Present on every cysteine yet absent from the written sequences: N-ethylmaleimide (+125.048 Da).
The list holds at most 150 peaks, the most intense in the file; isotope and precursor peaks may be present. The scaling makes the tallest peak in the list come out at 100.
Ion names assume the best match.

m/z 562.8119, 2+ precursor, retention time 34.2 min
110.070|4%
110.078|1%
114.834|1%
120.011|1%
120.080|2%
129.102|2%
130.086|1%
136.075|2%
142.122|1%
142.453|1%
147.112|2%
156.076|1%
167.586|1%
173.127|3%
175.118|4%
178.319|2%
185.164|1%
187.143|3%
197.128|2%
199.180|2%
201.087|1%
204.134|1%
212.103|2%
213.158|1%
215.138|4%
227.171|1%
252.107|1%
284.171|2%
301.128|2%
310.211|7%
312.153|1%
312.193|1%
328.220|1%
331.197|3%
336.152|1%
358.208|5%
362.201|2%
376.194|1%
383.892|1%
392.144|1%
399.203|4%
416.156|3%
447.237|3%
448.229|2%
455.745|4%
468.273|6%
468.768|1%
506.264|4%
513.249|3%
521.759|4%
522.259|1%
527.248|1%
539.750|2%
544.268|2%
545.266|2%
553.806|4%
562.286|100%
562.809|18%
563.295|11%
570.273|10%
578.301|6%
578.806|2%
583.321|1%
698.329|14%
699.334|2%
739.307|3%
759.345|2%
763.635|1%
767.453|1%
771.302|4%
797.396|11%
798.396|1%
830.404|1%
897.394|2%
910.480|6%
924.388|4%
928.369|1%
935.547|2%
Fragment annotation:
y1 +R: 175.118
y3 +NS: 376.194
y4 +H: 513.249
y5 +G: 570.273
y6 +Q: 698.329
y7 +V: 797.396
y7++: 399.203
y8 +I: 910.480
y8++: 455.745
y9++ +T: 506.264
b2 +LT: 215.138
b3 +I: 328.220
y8-NH3++: 447.237
b2-H2O: 197.128
b3-H2O: 310.211
a2: 187.143
precursor-H2O++: 553.806
precursor++: 562.809
int(IV-CO): 185.164
int(IV): 213.158
int(HN): 252.107
Imm-H: 110.070
y6 isotope: 699.334
y7 isotope: 798.396
Proposed peptides:
* LTIVQGHNSR	99%
Modifications: none
Elemental formula: C47H81N17O15
Calculated mass: 1123.6098 Da
Matched intensity: 35%
Backbone bonds with an ion: 8 of 9
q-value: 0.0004
From protein: Aspartate/glutamate/uridylate kinase (FGENESH: predicted gene_7.81, A0A0K3CH36)
Position in protein: 254-263
Taxon: Rhodotorula toruloides
Precursor neutral mass: 1123.609 Da
Specificity: one end was not made by the enzyme
Residues the ladder does not order: N8-S9

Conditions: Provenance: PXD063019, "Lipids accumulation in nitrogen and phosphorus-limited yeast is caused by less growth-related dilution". The study covers Yarrowia lipolytica and Rhodotorula toruloides. The sample: strain: IFO0880; material: cells; method: label-free data-dependent acquisition, Orbitrap Fusion Lumos. Proteolysis was carried out with trypsin. The spectra were recorded with HCD fragmentation.